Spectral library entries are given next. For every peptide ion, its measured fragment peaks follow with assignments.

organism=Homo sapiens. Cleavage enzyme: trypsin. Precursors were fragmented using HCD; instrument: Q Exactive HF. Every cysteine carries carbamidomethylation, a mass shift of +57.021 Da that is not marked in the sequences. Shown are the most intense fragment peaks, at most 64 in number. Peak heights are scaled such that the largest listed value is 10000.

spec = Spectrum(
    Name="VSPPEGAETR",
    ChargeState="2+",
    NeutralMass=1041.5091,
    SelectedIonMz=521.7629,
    mz_values=[73.05, 84.04, 84.08, 85.01, 86.10, 92.02, 101.07, 126.06, 129.10, 136.08, 147.11, 149.04, 157.10, 159.11, 160.04, 167.06, 175.12, 176.02, 178.05, 185.09, 187.11, 195.11, 210.03, 215.10, 223.06, 227.10, 251.95, 260.04, 267.96, 269.96, 271.09, 276.17, 281.05, 283.05, 299.06, 300.06, 301.06, 324.16, 325.12, 346.97, 380.18, 417.04, 419.17, 428.71, 472.23, 533.27, 581.26, 662.31, 729.37, 759.36, 828.35, 856.42],
    intensity_values=[158, 105, 141, 143, 243, 230, 192, 151, 163, 163, 102, 326, 319, 522, 107, 107, 425, 187, 220, 258, 1096, 141, 110, 148, 204, 128, 123, 377, 240, 289, 212, 854, 323, 327, 471, 276, 525, 118, 249, 128, 2610, 204, 179, 10000, 123, 542, 416, 506, 114, 2578, 113, 788],
    ann=["", "immonium E-18", "", "", "", "", "", "", "", "", "", "", "SP-28 internal", "a2", "", "", "y1", "", "", "SP internal", "b2", "PP internal", "", "", "", "PE internal", "", "", "", "", "", "y2", "", "", "", "", "", "PPE internal", "", "", "y7(2+)", "", "", "y8(2+)", "y9(2+)", "y5", "PPEGAE internal", "y6", "", "y7", "", "y8"]
)
Match confidence: 99%

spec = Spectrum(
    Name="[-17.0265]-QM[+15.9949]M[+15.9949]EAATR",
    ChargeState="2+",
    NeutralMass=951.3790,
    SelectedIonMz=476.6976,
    mz_values=[71.06, 72.08, 84.08, 86.10, 92.02, 102.06, 104.07, 115.02, 122.08, 129.10, 134.03, 142.03, 143.02, 147.11, 160.04, 167.08, 175.12, 178.05, 192.02, 195.08, 202.05, 209.10, 210.02, 233.04, 234.14, 239.11, 242.03, 251.05, 259.07, 273.02, 273.17, 274.02, 275.02, 276.17, 277.08, 285.93, 289.00, 290.14, 291.03, 293.06, 315.66, 321.13, 322.06, 329.65, 333.04, 347.20, 347.66, 366.99, 368.99, 403.69, 406.11, 412.70, 418.24, 435.69, 444.70, 458.21, 458.26, 459.24, 471.15, 529.27, 547.28, 630.32, 662.31, 694.32],
    intensity_values=[574, 1235, 629, 1750, 1631, 540, 615, 3215, 461, 979, 463, 2108, 1426, 1229, 10000, 1324, 2424, 1562, 508, 3162, 1000, 869, 1249, 1052, 837, 2091, 2961, 2852, 3118, 8535, 681, 1887, 468, 1562, 903, 462, 1442, 888, 800, 3630, 1005, 1137, 1886, 787, 7812, 3521, 728, 536, 518, 754, 1793, 2155, 3611, 627, 2021, 551, 523, 673, 473, 784, 2316, 986, 598, 1285],
    ann=["", "", "", "", "", "immonium E", "", "", "", "", "", "", "", "", "", "", "y1", "", "", "b2-64", "", "", "", "", "", "", "", "", "b2", "", "", "", "", "y2", "", "", "", "", "", "", "y6-64(2+)", "", "", "", "", "y3", "y6(2+)", "", "", "", "b3", "", "y4", "", "precursor-64(2+)", "", "", "", "b4-64", "y5-18", "y5", "y6-64", "", "y6"]
)
Match confidence: 99%